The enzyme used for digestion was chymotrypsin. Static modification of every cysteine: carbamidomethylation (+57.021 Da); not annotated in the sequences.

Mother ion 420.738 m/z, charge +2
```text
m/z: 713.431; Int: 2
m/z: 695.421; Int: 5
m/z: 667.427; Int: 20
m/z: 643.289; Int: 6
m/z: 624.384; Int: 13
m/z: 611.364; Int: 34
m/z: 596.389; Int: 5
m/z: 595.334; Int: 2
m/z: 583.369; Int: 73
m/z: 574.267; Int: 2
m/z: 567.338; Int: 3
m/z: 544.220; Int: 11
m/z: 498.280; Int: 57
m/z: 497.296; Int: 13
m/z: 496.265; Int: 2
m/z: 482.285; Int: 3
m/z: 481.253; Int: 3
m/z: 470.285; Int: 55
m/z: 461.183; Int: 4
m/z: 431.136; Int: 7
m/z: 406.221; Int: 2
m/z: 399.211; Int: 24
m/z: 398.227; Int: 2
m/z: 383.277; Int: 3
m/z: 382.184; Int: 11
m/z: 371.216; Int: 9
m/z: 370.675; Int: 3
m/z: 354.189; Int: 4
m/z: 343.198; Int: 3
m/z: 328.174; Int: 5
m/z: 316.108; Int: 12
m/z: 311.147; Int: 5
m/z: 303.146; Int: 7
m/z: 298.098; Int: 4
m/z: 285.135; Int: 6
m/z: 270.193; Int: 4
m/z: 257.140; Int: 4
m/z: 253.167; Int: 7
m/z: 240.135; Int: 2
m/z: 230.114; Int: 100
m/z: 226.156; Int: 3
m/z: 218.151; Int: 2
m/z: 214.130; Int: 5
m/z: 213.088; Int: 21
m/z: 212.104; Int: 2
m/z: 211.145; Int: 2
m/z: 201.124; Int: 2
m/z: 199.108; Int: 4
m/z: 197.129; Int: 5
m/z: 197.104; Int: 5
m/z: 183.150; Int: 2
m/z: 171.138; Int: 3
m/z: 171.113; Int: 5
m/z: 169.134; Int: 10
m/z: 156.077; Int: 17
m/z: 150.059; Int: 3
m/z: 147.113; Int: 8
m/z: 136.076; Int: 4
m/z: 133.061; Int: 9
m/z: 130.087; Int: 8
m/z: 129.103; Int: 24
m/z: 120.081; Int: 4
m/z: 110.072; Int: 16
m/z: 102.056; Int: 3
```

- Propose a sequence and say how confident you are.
  GRNAVLPN
Confidence: very high, 99%

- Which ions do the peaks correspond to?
  y2	230.114
a6	583.369
b5	498.280
a5	470.285
b6	611.364
b4	399.211
y2-17	213.088
b4-17	382.184
a4	371.216
y1	133.061
b2-17	197.104
b3	328.174
b2	214.130
b3-17	311.147
y3	343.198
b5-17	481.253
y2-18	212.104

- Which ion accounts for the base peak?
  The ion at m/z 230.114 is y2, corresponding to the last 2 residues (PN), charge 1+.

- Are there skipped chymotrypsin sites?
  The peptide contains none.

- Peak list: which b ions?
  b2, b3, b4, b5 and b6.

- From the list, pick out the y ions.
  y1, y2 and y3.